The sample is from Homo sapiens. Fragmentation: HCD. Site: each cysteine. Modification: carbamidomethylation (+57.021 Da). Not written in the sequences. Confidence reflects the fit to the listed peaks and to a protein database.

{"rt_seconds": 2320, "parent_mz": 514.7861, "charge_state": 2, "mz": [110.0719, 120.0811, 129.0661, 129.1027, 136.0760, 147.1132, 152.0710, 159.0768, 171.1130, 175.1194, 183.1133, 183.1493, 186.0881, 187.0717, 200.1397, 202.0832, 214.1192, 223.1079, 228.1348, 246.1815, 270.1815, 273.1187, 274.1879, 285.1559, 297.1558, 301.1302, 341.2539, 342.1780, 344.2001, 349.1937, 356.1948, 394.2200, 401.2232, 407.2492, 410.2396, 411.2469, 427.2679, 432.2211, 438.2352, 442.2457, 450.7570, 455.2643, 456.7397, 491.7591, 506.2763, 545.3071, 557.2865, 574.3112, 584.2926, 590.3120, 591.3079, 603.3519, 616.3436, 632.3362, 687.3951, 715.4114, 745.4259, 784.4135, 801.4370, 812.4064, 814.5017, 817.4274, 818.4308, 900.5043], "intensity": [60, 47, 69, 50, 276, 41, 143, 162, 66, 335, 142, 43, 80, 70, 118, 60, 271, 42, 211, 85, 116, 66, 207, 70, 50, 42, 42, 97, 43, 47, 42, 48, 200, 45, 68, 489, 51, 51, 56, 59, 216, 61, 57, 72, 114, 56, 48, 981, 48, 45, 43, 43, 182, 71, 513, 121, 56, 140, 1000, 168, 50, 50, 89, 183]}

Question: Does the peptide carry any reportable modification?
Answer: Modifications to report: none.

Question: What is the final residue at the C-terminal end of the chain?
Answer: R, that is, arginine.

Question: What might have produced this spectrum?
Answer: GAVNLYHVR
ID confidence: 0.99

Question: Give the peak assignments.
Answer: y1+ at 175.12; y2+ at 274.19; y3+ at 411.25; y4+ at 574.31; y5+ at 687.40; y5++ at 344.20; y6+ at 801.44; y6++ at 401.22; y7+ at 900.50; y7++ at 450.76; b2+ at 129.07; b3+ at 228.13; b4+ at 342.18; b5+ at 455.26; y3-NH3+ at 394.22; y4-NH3+ at 557.29; y6-NH3+ at 784.41; y7-NH3++ at 442.25; b5-NH3+ at 438.24; a3+ at 200.14; a5+ at 427.27; p-NH3++ at 506.28; internal AV at 171.11; internal VN at 214.12; internal AVN at 285.16; internal YH at 301.13; Imm-H at 110.07; Imm-Y at 136.08

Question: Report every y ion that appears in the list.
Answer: y1, y2, y3, y4, y5, y6 and y7.

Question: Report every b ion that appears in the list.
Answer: b2, b3, b4 and b5.